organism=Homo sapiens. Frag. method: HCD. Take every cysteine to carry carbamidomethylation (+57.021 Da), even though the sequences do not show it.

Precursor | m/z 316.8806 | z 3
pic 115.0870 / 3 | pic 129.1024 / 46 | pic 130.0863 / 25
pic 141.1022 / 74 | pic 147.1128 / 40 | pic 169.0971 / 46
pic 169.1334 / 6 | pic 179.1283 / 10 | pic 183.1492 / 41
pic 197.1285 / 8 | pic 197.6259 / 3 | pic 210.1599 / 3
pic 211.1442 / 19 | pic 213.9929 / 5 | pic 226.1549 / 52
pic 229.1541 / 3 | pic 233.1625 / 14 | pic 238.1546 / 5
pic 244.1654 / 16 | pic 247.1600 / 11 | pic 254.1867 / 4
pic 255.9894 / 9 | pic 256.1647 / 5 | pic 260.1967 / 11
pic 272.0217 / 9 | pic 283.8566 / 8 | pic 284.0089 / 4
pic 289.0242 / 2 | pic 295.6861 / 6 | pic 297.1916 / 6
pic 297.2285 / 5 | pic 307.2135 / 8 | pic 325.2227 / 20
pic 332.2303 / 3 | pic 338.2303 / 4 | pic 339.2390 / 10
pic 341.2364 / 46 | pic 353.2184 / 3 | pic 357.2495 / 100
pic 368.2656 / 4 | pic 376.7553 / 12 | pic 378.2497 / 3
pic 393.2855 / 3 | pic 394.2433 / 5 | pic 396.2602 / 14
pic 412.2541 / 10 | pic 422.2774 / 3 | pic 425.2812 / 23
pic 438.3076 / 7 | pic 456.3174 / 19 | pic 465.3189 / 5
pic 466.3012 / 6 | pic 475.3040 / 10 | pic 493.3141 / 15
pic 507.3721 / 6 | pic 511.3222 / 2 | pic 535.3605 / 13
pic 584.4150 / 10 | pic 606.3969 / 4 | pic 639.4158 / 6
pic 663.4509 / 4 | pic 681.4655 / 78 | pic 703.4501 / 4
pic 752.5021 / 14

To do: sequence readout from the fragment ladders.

The neutral mass of the precursor (m/z 316.8806, 3+) is 947.620 Da.

y ladder as read from the C-terminus, with water plus a proton (19.018) as the base:
y1 147.1128: +128.0950 = K
y2 260.1967: +113.0839 = L/I
y3 357.2495: +97.0528 = P
y4 456.3174: +99.0679 = V
y5 584.4150: +128.0976 = K
y6 681.4655: +97.0505 = P
y7 752.5021: +71.0366 = A
Step from the final y ion to the whole peptide (MH+): 196.13 = a gap consistent with P + V

From a start of one proton (1.007), the b ions read from the N-terminal end:
b2 197.1285: +196.1212 = a gap consistent with P + V
b? 493.3141: +296.1856 = a gap (residues unknown)

These steps get as far as <196.1212>APKVPLK, leaving the gaps open. L = Leu or Ile.

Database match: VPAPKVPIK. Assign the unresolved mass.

Gap 196.1212 -> VP (196.121)
The peptide's calculated mass is 947.617 Da.

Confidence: 0.99
Peak annotations: y1 = 147.1128 | y2 = 260.1967 | y3 = 357.2495 | y3++ = 179.1283 | y4 = 456.3174 | y5 = 584.4150 | y6 = 681.4655 | y6++ = 341.2364 | y7 = 752.5021 | y7++ = 376.7553 | y8++ = 425.2812 | y8+++ = 283.8566 | b2 = 197.1285 | b5 = 493.3141 | b5++ = 247.1600 | y1-H2O = 129.1024 | y1-NH3 = 130.0863 | y3-H2O = 339.2390 | y4-H2O = 438.3076 | b5-H2O = 475.3040 | b5-H2O++ = 238.1546 | a2 = 169.1334 | a5 = 465.3189 | internal PA-CO = 141.1022 | internal PA = 169.0971 | internal PI-CO = 183.1492 | internal PI = 211.1442 | internal PK = 226.1549 | internal APK = 297.1916 | internal PKV = 325.2227 | internal PAPK = 394.2433 | internal APKV = 396.2602 | internal PKVP = 422.2774 | internal PKVPI = 535.3605